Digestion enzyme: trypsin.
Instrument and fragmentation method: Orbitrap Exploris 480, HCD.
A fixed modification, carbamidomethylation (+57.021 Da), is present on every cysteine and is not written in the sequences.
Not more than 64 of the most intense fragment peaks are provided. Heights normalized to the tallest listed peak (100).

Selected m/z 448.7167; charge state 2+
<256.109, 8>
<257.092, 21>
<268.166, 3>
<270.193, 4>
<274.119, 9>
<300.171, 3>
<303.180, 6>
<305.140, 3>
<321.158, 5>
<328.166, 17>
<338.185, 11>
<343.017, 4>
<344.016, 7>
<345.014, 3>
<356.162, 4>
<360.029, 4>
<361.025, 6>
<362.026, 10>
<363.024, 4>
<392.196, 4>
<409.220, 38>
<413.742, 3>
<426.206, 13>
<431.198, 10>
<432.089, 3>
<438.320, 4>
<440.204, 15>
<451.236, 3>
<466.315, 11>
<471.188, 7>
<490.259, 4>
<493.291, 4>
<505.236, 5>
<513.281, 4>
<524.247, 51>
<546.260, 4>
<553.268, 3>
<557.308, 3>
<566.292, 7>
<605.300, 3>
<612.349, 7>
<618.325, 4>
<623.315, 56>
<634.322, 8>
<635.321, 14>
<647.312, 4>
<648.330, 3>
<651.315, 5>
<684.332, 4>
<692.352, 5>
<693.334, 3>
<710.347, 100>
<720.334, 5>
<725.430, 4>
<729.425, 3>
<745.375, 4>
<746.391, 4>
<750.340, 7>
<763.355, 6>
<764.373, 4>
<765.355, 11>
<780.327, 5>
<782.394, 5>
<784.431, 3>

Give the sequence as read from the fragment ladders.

The neutral mass calculated from the precursor m/z 448.7167 and charge 2+ is 895.419 Da.

y series | from C-terminus | start H2O + H+ (19.018):
y2 338.185: +319.167 = possibly R + Y
y3 409.220: +71.035 = A
y4 524.247: +115.027 = D
y5 623.315: +99.068 = V
y6 710.347: +87.032 = S
From the last y ion to the whole peptide (MH+): 186.08 = W

Sequence with mass gaps: WSVDA<319.167>.

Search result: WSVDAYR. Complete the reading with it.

The gap of 319.167 is YR, calculated 319.164.
Calculated mass 895.419 Da; observed 895.419 Da.

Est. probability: 99%
Annotated peaks:
| m/z | ion |
|---|---|
| 256.109 | b2-H2O |
| 274.119 | b2 |
| 321.158 | y2-NH3 |
| 338.185 | y2 |
| 392.196 | y3-NH3 |
| 409.220 | y3 |
| 440.204 | parent-NH3++ |
| 524.247 | y4 |
| 605.300 | y5-H2O |
| 623.315 | y5 |
| 710.347 | y6 |
Further peaks fit a co-eluting peptide: RGEIGVILSDQR (3+), giving y2 303.180, y4 505.236, b5 513.281, b6 612.349, y5 618.325, b7 725.430